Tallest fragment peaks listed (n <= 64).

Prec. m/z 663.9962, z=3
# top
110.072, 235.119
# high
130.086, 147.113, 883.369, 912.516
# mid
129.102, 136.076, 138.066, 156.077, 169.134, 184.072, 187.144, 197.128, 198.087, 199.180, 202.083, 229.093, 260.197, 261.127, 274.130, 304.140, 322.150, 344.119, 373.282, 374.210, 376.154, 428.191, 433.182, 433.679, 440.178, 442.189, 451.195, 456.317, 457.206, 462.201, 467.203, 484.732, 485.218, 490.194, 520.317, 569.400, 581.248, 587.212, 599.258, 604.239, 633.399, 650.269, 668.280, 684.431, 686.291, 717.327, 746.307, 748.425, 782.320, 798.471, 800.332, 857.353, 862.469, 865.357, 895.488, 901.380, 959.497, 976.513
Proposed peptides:
1. HPSYNSNTLNNDIM[+15.9949]LIK - 0.99
Mods: oxidation on M14 | Chemical formula: C85H136N24O29S | Calculated monoisotopic mass: 1988.9626 Da | Error: +2.1 ppm | Cleavages seen: 15 of 16 | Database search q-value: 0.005 | Source protein: Serine protease 1 (PRSS1, P00760) | Taxon: Bos taurus | Precursor neutral mass: 1988.967 Da | Peptide ends: one end was not made by the enzyme | Order not fixed by the main ion series: H1-P2
Peak annotations: 147.113 is y1; 260.197 is y2; 373.282 is y3; 187.144 is y3 2+; 520.317 is y4; 633.399 is y5; 748.425 is y6; 862.469 is y7; 976.513 is y8; 235.119 is b2; 322.150 is b3; 485.218 is b4; 599.258 is b5; 686.291 is b6; 800.332 is b7; 901.380 is b8; 451.195 is b8 2+; 129.102 is y1-H2O; 130.086 is y1-NH3; 456.317 is y4-CH4SO; 569.400 is y5-CH4SO; 684.431 is y6-CH4SO; 798.471 is y7-CH4SO; 912.516 is y8-CH4SO; 304.140 is b3-H2O; 467.203 is b4-H2O; 581.248 is b5-H2O; 668.280 is b6-H2O; 782.320 is b7-H2O; 883.369 is b8-H2O; 442.189 is b8-H2O 2+; 184.072 is internal NS-H2O; 202.083 is internal NS; 229.093 is internal NN; 261.127 is internal IM[+15.9949]; 344.119 is internal NND; 374.210 is internal IM[+15.9949]L; 376.154 is internal DIM[+15.9949]; 457.206 is internal LNND; 462.201 is internal PSYN; 490.194 is internal NDIM[+15.9949]; 110.072 is Imm-H; 136.076 is Imm-Y

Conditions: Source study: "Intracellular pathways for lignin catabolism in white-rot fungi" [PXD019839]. Species in the dataset: Trametes versicolor and Gelatoporia subvermispora. Proteolysis: trypsin. The instrument was Q Exactive.